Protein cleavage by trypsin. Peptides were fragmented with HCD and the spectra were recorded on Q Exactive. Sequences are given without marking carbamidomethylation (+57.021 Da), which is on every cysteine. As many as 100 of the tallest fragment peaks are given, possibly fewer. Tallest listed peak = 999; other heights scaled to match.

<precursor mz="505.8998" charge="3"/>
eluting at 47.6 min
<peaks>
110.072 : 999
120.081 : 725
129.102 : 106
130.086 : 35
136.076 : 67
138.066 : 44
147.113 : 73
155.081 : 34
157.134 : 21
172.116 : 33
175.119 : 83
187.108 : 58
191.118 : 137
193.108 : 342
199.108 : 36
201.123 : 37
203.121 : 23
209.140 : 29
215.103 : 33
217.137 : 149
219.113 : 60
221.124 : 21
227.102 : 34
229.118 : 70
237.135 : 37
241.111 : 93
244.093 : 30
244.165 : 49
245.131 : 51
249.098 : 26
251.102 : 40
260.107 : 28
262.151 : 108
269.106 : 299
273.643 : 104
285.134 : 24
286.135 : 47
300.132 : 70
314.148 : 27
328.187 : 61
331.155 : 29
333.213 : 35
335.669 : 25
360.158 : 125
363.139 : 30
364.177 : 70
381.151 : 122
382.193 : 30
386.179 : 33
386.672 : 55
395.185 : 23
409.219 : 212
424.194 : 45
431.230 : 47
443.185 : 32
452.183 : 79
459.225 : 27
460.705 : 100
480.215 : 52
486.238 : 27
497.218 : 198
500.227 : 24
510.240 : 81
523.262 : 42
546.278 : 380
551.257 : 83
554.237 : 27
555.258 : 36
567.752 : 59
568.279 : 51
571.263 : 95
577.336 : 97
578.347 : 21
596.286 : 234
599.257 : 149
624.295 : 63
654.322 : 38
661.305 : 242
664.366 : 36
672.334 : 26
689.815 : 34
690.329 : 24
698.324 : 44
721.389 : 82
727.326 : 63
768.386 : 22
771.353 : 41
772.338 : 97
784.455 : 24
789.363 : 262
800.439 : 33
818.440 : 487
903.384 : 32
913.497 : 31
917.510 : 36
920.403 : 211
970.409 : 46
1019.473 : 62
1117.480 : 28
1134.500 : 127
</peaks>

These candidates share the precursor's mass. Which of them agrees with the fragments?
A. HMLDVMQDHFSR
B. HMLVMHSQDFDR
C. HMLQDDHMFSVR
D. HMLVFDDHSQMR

Option A: HMLDVMQDHFSR.

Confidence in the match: secure, 99%
Marked peaks: immonium H at 110.07, immonium F at 120.08, y1 at 175.12, int(DV-28) at 187.11, int(LD-28) at 201.12, int(DV) at 215.10, int(ML-28) at 217.14, int(LD) at 229.12, a2 at 241.11, int(QD) at 244.09, int(ML) at 245.13, int(MQ) at 260.11, y2 at 262.15, b2 at 269.11, y4^2 at 273.64, int(HF) at 285.13, int(LDV) at 328.19, y5^2 at 331.16, int(MLD) at 360.16, b3-18 at 364.18, int(QDH) at 381.15, b3 at 382.19, y6-18^2 at 386.18, y6-17^2 at 386.67, y6^2 at 395.19, y3 at 409.22, int(MLDV) at 459.23, y7^2 at 460.71, b4 at 497.22, precursor-17^3 at 500.23, y8^2 at 510.24, y4 at 546.28, b9^2 at 554.24, y9^2 at 567.75, b5 at 596.29, y10^2 at 624.30, y5 at 661.31, y11^2 at 689.82, b6 at 727.33, y6-18 at 771.35, y6-17 at 772.34, y6 at 789.36, y7-17 at 903.38, y7 at 920.40, b8 at 970.41, y8 at 1019.47, y9-17 at 1117.48, y9 at 1134.50